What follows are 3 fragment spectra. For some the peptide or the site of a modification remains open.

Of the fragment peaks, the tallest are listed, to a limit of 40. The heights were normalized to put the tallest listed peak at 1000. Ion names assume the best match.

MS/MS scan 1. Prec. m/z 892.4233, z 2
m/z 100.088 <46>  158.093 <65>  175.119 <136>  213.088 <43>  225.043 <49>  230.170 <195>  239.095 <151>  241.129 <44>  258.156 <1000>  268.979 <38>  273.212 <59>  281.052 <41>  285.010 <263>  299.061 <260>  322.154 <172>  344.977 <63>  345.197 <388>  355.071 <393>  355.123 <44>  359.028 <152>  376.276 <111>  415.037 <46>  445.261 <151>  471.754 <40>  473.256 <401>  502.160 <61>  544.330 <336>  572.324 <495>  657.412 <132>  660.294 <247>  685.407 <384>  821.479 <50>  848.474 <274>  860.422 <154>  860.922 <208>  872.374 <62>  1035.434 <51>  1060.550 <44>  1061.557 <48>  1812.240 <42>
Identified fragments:
y2-CH4SO	258.156
b3	572.324
b2	473.256
b1	345.197
b4	685.407
a3	544.330
b5	848.474
y6-CH4SO	660.294
p-CH4SO²⁺ M+1	860.922
cleaved tag	230.170
y2	322.154
p-CH4SO²⁺	860.422
a2	445.261
y1	175.119
a4	657.412
y1-NH3	158.093
y8-CH4SO	872.374
y9-CH4SO	1035.434
b7 M+1	1061.557
b7	1060.550
internal PD	213.088
Ranking:
1. [TMT6plex]-DQVIYPDSAEDM[Oxidation]R | 0.99
Modified residues: a TMT 6/10/11-plex tag on the N-terminus and oxidation on M12; Calculated monoisotopic mass: 1782.8297 Da; Error: +1.3 ppm; Intensity explained: 72%; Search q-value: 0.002; Protein's organism: Mus musculus; Residues whose order the peaks leave open: P6-D7, S8-D11

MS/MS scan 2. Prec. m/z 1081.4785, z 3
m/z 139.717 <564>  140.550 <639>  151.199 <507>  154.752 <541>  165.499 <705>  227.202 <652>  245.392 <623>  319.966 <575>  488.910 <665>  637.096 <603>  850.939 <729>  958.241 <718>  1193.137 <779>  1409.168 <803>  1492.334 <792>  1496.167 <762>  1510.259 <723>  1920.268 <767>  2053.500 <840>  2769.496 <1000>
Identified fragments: no assignments
Ranking: unidentified

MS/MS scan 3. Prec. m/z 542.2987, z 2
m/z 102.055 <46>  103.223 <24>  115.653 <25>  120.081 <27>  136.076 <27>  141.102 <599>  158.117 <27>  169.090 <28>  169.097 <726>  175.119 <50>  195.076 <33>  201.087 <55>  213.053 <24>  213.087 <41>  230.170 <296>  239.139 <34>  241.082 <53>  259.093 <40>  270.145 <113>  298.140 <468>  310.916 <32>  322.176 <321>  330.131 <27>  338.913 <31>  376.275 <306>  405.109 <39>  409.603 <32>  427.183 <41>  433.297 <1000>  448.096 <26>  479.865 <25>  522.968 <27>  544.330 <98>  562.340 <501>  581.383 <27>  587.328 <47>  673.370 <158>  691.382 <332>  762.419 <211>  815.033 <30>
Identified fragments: no assignments
Ranking: no confident match

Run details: Species: Mus musculus. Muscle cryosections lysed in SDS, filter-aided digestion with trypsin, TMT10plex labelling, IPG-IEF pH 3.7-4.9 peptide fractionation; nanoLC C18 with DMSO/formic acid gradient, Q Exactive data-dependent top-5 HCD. Conditions of this sample: strain: C57BL/6 background; material: tibialis anterior muscle; health: mixed: healthy and Duchenne muscular dystrophy models; time: 16 weeks of age; multiplexed genotypes: wild type, mdx, mdx52 (3 mice each); fraction: IEF fraction 03. Digestion protease: trypsin. Instrument = Q Exactive; fragmentation = HCD.